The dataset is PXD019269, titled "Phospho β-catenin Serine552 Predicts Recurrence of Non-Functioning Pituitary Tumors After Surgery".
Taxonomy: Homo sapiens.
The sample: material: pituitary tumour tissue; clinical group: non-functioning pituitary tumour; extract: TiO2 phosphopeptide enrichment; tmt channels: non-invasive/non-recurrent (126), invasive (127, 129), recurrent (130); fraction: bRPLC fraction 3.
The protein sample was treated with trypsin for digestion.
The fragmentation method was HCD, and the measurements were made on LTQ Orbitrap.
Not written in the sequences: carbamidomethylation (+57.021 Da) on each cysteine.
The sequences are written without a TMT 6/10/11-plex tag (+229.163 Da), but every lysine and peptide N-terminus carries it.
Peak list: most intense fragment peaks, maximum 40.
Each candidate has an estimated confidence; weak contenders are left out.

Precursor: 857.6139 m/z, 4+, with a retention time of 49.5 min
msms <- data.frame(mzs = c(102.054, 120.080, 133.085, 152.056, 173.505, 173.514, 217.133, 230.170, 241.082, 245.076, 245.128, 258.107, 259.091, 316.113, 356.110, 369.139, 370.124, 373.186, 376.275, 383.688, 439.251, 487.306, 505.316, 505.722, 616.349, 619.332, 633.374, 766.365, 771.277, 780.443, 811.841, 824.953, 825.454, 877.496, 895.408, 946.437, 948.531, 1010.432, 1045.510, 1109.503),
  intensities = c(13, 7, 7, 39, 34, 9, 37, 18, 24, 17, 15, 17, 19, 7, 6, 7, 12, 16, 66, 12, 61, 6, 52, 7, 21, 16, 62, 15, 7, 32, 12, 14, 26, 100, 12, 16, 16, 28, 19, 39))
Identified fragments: 376.275 (y1), 505.316 (y2), 633.374 (y3), 780.443 (y4), 877.496 (y5), 439.251 (y5^2), 948.531 (y6), 619.332 (b3), 766.365 (b4), 895.408 (b5), 1010.432 (b6), 1109.503 (b7), 487.306 (y2-18), 616.349 (y3-17), 946.437 (b6-64), 1045.510 (b7-64), 217.133 (int(PF-28)), 241.082 (int(EE-18)), 245.076 (int(ED)), 245.128 (int(PF)), 258.107 (int(EQ)), 259.091 (int(EE)), 316.113 (int(DEA)), 373.186 (int(PFQ)), 102.054 (immonium E), 120.080 (immonium F), 230.170 (whole tag)
First choice: EM[+15.9949]LM[+15.9949]EDVGS[+79.9663]EEEQEEEDEAPFQEK
Estimated confidence: strong, 90%
Alternative assignments: nothing close
PTMs: oxidation on M2, oxidation on M4 and phosphorylation on S9
Elemental formula: C133[13C]8H218N29[15N]2O61PS2
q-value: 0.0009
Measured neutral mass: 3426.426 Da